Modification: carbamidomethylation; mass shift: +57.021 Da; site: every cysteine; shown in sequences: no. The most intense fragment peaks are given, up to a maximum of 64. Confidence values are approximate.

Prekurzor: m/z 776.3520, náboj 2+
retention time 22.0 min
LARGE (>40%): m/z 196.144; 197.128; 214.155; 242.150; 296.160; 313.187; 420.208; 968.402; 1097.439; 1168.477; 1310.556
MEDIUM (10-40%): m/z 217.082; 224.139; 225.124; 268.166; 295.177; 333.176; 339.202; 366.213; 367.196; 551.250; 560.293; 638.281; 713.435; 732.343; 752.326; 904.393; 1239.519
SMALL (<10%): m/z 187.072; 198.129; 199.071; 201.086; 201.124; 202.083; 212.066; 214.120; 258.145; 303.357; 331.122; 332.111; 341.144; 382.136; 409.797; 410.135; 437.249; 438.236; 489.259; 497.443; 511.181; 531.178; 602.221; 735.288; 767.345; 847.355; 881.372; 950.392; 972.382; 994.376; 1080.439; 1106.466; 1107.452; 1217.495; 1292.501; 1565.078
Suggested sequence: QLAAAESENSMSGEK
P(correct): 99%
Formula: C61H102N18O27S; Calculated monoisotopic mass: 1550.6883 Da; Precursor mass error: +0.8 ppm; Share of listed intensity explained: 68%; Bond coverage: 11 of 14; Organism: Leishmania mexicana
Peak identities:
GE internal 187.072
ES-H2O internal 199.071
AE internal 201.086
NS internal 202.083
AAA internal 214.120
a2 214.155
ES internal 217.082
b2-H2O 224.139
b2-NH3 225.124
b2 242.150
y2-H2O 258.145
b3-H2O 295.177
b3-NH3 296.160
b3 313.187
SEN internal 331.122
y3 333.176
b4-H2O 366.213
b4-NH3 367.196
y4 420.208
b5-H2O 437.249
b5-NH3 438.236
y5 551.250
y6 638.281
y7 752.326
p-H2O++ 767.345
y8 881.372
y9-H2O 950.392
y9 968.402
y10 1097.439
y11 1168.477
y12 1239.519
y13 1310.556

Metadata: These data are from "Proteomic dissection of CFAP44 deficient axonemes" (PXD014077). The analysed material came from Leishmania mexicana MHOM/GT/2001/U1103. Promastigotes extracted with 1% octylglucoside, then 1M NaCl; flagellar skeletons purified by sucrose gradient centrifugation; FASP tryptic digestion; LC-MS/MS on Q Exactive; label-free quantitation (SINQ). Proteins were proteolysed with trypsin. Measured on Q Exactive (HCD).